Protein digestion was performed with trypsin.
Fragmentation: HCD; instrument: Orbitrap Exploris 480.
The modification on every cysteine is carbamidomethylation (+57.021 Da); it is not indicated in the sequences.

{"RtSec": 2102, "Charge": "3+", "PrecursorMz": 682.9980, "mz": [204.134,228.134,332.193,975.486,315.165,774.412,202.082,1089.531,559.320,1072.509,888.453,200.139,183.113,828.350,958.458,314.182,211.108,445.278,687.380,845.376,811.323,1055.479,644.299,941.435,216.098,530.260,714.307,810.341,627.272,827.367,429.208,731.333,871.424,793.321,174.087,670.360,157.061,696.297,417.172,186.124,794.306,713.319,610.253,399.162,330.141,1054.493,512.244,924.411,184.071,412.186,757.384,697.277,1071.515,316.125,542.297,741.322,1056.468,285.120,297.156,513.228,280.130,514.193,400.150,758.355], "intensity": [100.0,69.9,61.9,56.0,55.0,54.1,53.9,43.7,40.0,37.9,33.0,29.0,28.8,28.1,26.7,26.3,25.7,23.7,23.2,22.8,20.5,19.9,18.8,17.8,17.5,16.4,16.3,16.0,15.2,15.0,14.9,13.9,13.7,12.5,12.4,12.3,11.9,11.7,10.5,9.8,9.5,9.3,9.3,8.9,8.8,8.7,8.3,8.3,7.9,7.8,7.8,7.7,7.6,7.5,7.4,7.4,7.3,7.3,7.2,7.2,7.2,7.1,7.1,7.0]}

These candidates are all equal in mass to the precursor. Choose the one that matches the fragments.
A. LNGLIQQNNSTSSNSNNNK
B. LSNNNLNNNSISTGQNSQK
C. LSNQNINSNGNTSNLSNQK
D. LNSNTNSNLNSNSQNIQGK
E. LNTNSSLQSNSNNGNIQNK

Candidate D: LNSNTNSNLNSNSQNIQGK.

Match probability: 99%
Peak labels: 174.087 int NS-CO, 184.071 int NS-H2O, 186.124 y2-H2O, 200.139 a2, 202.082 int NS, 204.134 y2, 211.108 b2-NH3, 216.098 int NT, 228.134 b2, 297.156 b3-H2O, 314.182 y3-H2O, 315.165 b3, 316.125 int NSN, 330.141 int NTN, 332.193 y3, 412.186 b4-NH3, 417.172 int NSNT, 429.208 b4, 445.278 y4, 512.244 b5-H2O, 513.228 b5-NH3, 530.260 b5, 542.297 y5-NH3, 559.320 y5, 627.272 b6-NH3, 644.299 b6, 687.380 y6, 713.319 b7-H2O, 714.307 b7-NH3, 731.333 b7, 757.384 y7-NH3, 774.412 y7, 827.367 b8-H2O, 828.350 b8-NH3, 845.376 b8, 871.424 y8-NH3, 888.453 y8, 941.435 b9-NH3, 958.458 b9, 975.486 y9, 1054.493 b10-H2O, 1055.479 b10-NH3, 1071.515 y10-H2O, 1072.509 b10, 1089.531 y10